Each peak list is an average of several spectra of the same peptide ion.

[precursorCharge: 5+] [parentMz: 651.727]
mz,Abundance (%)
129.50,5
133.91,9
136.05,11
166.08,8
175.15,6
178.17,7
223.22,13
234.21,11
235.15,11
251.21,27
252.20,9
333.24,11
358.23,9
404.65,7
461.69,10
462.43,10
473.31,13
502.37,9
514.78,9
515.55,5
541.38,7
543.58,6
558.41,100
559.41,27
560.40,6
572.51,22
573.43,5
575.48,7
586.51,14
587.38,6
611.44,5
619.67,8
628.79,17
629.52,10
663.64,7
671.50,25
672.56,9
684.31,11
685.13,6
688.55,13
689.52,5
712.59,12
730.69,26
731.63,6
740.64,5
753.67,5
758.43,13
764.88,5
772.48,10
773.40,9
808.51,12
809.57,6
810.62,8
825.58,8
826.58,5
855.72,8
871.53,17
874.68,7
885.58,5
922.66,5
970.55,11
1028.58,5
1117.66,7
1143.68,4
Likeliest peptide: LHPPGPLLLPHYSTADC[Carbamidomethyl]Q[Deamidated]IDGYHIPANTR
Reliability: 99%
Runners-up: none
Modified residues: carbamidomethylation on C17 and deamidation on Q18
Intensity explained: 43%
Stretches of unproven order: L1-H2, P3-G5, P6-L7, L9-D16, C17-I19, G21-Y22, P25-T28
Peak identities: 136.05: Y immonium; 175.15: y1; 223.22: a2 or b4 2+; 251.21: b2; 502.37: b5; 514.78: y9 2+; 541.38: y5-NH3; 558.41: y5; 559.41: y5 isotope; 671.50: y6; 672.56: y6 isotope; 712.59: b7; 753.67: b14-H2O 2+; 808.51: y7; 809.57: y7 isotope; 825.58: b8; 826.58: b8 isotope; 855.72: b16 2+; 1028.58: y9; 1143.68: y10

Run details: Sample source (organism): Zea mays. The fragments were produced by HCD. Low-resolution MS/MS; allow 0.5 m/z on fragment masses.